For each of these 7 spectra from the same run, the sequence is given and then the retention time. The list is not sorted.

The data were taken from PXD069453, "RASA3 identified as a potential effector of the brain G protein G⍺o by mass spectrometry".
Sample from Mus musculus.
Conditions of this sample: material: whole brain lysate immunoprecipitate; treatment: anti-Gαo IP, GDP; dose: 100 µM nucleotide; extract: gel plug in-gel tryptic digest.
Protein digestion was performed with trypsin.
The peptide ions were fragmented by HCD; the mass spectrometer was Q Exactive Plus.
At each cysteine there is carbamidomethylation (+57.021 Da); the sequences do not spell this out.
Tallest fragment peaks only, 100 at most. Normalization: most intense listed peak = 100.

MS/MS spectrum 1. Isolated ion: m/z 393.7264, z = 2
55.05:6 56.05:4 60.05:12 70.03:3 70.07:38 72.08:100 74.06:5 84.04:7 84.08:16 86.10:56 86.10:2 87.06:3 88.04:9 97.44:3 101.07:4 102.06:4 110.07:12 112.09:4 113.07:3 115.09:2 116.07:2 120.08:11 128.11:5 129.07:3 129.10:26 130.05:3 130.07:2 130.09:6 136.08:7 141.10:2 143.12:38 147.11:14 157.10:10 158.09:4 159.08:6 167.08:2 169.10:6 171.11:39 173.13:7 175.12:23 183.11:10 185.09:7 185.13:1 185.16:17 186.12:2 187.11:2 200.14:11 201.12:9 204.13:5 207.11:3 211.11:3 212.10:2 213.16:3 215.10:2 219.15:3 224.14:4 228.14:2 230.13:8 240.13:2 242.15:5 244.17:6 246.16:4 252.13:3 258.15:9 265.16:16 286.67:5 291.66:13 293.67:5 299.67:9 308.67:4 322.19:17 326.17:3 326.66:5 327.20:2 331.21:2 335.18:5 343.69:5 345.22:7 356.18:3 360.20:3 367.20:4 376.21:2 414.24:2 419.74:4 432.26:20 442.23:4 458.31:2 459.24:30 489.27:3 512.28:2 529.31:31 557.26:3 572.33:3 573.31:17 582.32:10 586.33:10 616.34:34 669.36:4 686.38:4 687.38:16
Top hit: VASPSGLR (prob. 0.99)
Peak assignments:
175.12 → y1
345.22 → y3
432.26 → y4
529.31 → y5
265.16 → y5^2
616.34 → y6
308.67 → y6^2
687.38 → y7
171.11 → b2
258.15 → b3
442.23 → b5
158.09 → y1-17
414.24 → y4-18
512.28 → y5-17
299.67 → y6-18^2
240.13 → b3-18
143.12 → a2
157.10 → int(SP-28)
159.08 → int(AS)
167.08 → int(SP-18)
185.09 → int(SP)
60.05 → imm(S)
70.07 → imm(P)
72.08 → imm(V)
86.10 → imm(L/I)
112.09 → imm(R-17)
RT (min): 37.5

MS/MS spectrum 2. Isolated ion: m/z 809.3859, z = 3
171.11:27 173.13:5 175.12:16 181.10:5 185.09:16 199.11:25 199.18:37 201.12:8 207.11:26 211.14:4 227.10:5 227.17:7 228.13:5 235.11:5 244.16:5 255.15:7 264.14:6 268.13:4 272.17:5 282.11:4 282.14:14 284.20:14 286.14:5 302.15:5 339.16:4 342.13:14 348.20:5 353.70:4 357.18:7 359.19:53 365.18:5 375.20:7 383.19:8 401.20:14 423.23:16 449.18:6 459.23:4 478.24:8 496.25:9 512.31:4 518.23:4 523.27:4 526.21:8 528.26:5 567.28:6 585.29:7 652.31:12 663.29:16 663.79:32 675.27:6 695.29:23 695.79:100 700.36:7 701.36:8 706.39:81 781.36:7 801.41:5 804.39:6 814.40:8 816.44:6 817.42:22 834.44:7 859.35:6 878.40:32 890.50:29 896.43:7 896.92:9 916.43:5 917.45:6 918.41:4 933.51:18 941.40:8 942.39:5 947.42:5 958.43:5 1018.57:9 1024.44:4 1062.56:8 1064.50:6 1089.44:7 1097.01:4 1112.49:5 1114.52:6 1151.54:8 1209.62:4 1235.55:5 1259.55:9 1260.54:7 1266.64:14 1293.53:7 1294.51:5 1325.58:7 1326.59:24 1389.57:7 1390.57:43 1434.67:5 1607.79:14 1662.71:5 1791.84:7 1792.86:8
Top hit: YAPTTTPSPEDGFEVQPLHPDK (prob. 0.99)
Peak assignments:
359.19 → y3
496.25 → y4
706.39 → y6
353.70 → y6^2
834.44 → y7
933.51 → y8
1062.56 → y9
1209.62 → y10
1266.64 → y11
1607.79 → y14
804.39 → y14^2
1791.84 → y16
896.43 → y16^2
235.11 → b2
916.43 → b9
478.24 → y4-18
816.44 → y7-18
817.42 → y7-17
523.27 → y9-17^2
207.11 → a2
264.14 → int(PSP-18)
268.13 → int(TPS-18)
282.14 → int(PSP)
286.14 → int(TPS)
339.16 → int(EVQ-18)
342.13 → int(PED)
348.20 → int(PLH)
357.18 → int(EVQ)
383.19 → int(TPSP)
401.20 → int(PTTT)
526.21 → int(PSPED)
585.29 → int(PTTTPS)
917.45 → b9 iso1
RT (min): 102.4

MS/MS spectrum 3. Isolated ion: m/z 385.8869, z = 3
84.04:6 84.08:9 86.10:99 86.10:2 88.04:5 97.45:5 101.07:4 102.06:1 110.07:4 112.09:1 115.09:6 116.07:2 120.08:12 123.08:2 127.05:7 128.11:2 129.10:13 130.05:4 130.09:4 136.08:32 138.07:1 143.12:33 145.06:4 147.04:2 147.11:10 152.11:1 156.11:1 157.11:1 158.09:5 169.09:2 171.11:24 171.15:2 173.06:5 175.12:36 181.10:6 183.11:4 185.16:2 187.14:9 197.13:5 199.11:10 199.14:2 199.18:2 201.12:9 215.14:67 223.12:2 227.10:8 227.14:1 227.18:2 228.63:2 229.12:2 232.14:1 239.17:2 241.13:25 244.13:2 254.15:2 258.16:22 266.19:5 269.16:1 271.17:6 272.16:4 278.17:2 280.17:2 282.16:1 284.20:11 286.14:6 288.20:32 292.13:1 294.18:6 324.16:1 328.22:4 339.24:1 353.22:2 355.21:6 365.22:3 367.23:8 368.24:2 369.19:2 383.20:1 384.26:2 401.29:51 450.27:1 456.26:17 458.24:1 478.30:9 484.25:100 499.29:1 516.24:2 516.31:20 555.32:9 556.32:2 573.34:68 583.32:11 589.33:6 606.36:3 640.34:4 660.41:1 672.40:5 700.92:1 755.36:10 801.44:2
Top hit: TRPEVGDLLR (prob. 0.99)
Peak assignments:
175.12 → y1
288.20 → y2
401.29 → y3
516.31 → y4
573.34 → y5
672.40 → y6
801.44 → y7
258.16 → b2
355.21 → b3
484.25 → b4
583.32 → b5
640.34 → b6
755.36 → b7
157.11 → y1-18
158.09 → y1-17
271.17 → y2-17
384.26 → y3-17
499.29 → y4-17
555.32 → y5-18
278.17 → y5-18^2
241.13 → b2-17
456.26 → a4
145.06 → int(GD-28)
173.06 → int(GD)
199.11 → int(PE-28)
199.18 → int(LL-28)
201.12 → int(EV-28)
227.10 → int(PE)
227.18 → int(LL)
229.12 → int(EV)
286.14 → int(EVG)
84.04 → imm(E-18)
86.10 → imm(L/I)
88.04 → imm(D)
102.06 → imm(E)
112.09 → imm(R-17)
RT (min): 78.6

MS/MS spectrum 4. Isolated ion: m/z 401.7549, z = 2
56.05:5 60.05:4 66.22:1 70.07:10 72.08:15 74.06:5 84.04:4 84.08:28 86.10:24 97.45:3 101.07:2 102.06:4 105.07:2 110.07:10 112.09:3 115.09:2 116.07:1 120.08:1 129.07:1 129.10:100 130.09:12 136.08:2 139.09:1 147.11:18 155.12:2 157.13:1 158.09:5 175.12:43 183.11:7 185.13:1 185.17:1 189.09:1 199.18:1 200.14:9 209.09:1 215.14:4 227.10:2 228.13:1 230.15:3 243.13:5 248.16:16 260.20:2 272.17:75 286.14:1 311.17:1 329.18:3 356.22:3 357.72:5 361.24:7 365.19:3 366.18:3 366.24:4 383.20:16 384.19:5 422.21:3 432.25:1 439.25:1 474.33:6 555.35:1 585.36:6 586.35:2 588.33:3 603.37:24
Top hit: AKEILTK (prob. 0.98)
Peak assignments:
147.11 → y1
248.16 → y2
361.24 → y3
474.33 → y4
603.37 → y5
366.24 → y6^2
200.14 → b2
329.18 → b3
555.35 → b5
129.10 → y1-18
130.09 → y1-17
230.15 → y2-18
585.36 → y5-18
357.72 → y6-17^2
183.11 → b2-17
311.17 → b3-18
356.22 → int(EIL)
74.06 → imm(T)
84.04 → imm(E-18)
84.08 → imm(K-17)
86.10 → imm(L/I)
102.06 → imm(E)
RT (min): 27.3

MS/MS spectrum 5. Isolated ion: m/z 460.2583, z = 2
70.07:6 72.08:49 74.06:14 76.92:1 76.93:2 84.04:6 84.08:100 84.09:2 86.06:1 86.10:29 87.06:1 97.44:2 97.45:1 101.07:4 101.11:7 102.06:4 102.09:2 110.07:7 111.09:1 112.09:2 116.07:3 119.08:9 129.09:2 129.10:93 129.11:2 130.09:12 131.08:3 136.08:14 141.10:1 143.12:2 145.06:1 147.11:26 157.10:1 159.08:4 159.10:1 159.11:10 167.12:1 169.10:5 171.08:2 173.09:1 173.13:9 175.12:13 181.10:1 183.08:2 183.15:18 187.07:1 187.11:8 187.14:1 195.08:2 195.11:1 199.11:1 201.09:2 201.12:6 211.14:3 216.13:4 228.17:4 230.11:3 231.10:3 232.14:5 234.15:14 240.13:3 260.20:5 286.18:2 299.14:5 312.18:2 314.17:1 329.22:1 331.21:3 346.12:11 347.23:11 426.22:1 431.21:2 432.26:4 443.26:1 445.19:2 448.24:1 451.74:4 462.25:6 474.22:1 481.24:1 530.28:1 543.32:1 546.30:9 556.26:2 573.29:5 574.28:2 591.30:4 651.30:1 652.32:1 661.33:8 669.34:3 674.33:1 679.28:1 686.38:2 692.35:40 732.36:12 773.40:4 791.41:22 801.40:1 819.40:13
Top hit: KVTEDLSK (prob. 0.99)
Peak assignments:
147.11 → y1
234.15 → y2
347.23 → y3
462.25 → y4
591.30 → y5
692.35 → y6
791.41 → y7
228.17 → b2
329.22 → b3
573.29 → b5
686.38 → b6
773.40 → b7
129.10 → y1-18
130.09 → y1-17
216.13 → y2-18
574.28 → y5-17
674.33 → y6-18
211.14 → b2-17
556.26 → b5-17
669.34 → b6-17
101.11 → a1
451.74 → precursor-17^2
346.12 → int(TED)
445.19 → int(VTED)
72.08 → imm(V)
74.06 → imm(T)
84.04 → imm(E-18)
84.08 → imm(K-17)
86.10 → imm(L/I)
102.06 → imm(E)
RT (min): 26.5

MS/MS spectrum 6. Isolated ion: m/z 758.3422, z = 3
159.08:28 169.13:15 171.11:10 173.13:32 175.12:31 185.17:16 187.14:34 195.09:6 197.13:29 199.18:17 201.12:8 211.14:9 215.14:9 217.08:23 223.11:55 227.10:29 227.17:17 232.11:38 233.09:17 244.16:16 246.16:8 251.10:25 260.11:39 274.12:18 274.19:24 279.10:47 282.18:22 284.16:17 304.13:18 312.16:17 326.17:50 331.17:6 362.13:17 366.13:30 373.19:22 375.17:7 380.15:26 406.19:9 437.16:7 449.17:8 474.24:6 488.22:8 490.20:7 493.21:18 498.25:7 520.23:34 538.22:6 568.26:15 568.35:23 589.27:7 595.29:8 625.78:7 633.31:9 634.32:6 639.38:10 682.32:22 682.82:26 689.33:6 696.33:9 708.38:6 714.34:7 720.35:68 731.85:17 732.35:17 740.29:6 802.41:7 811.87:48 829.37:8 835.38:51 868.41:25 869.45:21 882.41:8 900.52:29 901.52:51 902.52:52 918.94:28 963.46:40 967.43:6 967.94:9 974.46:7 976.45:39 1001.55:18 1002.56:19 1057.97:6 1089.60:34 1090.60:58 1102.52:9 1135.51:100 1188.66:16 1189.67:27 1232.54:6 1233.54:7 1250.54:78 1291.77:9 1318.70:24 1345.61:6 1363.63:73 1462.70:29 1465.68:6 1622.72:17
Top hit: ASYDTLCVLDGDKDSINCAR (prob. 0.99)
Peak assignments:
175.12 → y1
246.16 → y2
406.19 → y3
520.23 → y4
633.31 → y5
720.35 → y6
835.38 → y7
963.46 → y8
1135.51 → y10
568.26 → y10^2
1250.54 → y11
625.78 → y11^2
1363.63 → y12
682.32 → y12^2
1462.70 → y13
731.85 → y13^2
1622.72 → y14
811.87 → y14^2
868.41 → y15^2
918.94 → y16^2
976.45 → y17^2
1057.97 → y18^2
159.08 → b2
437.16 → b4
538.22 → b5
1232.54 → y11-18
1345.61 → y12-18
967.43 → y17-18^2
967.94 → y17-17^2
304.13 → b3-18
362.13 → int(YDT-18)
366.13 → int(SYD)
373.19 → int(LCV)
375.17 → int(TLC)
380.15 → int(YDT)
474.24 → int(TLCV)
488.22 → int(CVLD)
490.20 → int(DTLC)
682.82 → y12^2 iso1
732.35 → y13^2 iso1
1233.54 → y11-18 iso1
RT (min): 102.8

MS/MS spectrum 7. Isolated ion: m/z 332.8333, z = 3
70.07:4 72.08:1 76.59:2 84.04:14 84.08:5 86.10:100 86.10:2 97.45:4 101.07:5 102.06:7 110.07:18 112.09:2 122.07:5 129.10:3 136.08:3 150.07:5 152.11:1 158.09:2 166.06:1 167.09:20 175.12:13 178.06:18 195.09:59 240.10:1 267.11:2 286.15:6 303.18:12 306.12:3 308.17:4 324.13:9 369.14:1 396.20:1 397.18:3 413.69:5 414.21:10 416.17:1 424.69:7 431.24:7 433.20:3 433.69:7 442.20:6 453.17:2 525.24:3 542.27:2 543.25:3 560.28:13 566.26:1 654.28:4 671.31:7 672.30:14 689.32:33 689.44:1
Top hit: LGHEEQQR (prob. 0.99)
Peak assignments:
175.12 → y1
303.18 → y2
431.24 → y3
560.28 → y4
689.32 → y5
413.69 → y6^2
442.20 → y7^2
308.17 → b3
566.26 → b5
158.09 → y1-17
286.15 → y2-17
414.21 → y3-17
542.27 → y4-18
543.25 → y4-17
671.31 → y5-18
672.30 → y5-17
433.20 → y7-18^2
433.69 → y7-17^2
167.09 → int(GH-28)
195.09 → int(GH)
267.11 → int(HE)
306.12 → int(GHE-18)
324.13 → int(GHE)
453.17 → int(GHEE)
84.04 → imm(E-18)
86.10 → imm(L/I)
101.07 → imm(Q)
102.06 → imm(E)
110.07 → imm(H)
112.09 → imm(R-17)
RT (min): 15.9